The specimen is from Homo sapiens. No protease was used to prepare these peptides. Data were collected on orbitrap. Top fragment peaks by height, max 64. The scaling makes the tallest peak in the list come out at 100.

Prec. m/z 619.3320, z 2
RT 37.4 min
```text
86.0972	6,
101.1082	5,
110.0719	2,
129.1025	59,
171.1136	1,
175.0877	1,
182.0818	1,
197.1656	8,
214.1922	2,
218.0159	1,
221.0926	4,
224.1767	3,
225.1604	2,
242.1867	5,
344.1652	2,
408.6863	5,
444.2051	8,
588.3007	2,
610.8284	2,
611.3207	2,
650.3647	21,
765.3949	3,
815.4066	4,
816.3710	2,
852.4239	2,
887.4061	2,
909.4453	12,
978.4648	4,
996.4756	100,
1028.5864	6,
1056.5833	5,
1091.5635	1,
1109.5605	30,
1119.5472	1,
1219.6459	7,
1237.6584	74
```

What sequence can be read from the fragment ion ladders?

In neutral form, the 2+ precursor at m/z 619.3320 has a mass of 1236.649 Da.

y ladder, starting at 19.018 for water plus a proton, read from the C-terminus:
y1 182.0818: +163.0640 = Y
y? 650.3647: +468.2829 = a gap of unknown composition
y? 765.3949: +115.0302 = D
y? 852.4239: +87.0290 = S
y? 909.4453: +57.0214 = G
y? 996.4756: +87.0303 = S
y? 1109.5605: +113.0849 = L/I
Last y ion to whole peptide (MH+): 128.10 = K

b series, N-terminal end first, starting from the mass of a proton (1.007):
b2 242.1867: +241.1794 = perhaps K + L/I (order unknown)
b? 588.3007: +346.1140 = a gap of unknown composition
b? 1056.5833: +468.2826 = a gap of unknown composition
Subtracting water and the last b ion from MH+: 163.06 = Y

These singly charged ions give only part of the sequence: KLSGSD[gap 468.2826]Y. L = Leu or Ile.

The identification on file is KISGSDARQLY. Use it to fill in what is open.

468.2826 Da is ARQL, whose residues add up to 468.281.
Peptide mass: 1236.646 Da (calculated).

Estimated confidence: confident, 99%
Annotation: 86.0972 immonium L/I, 101.1082 a1, 182.0818 y1, 214.1922 a2, 224.1767 b2-H2O, 225.1604 b2-NH3, 242.1867 b2, 588.3007 b6, 650.3647 y5, 765.3949 y6, 852.4239 y7, 909.4453 y8, 978.4648 y9-H2O, 996.4756 y9, 1028.5864 a10, 1056.5833 b10, 1109.5605 y10, 1237.6584 p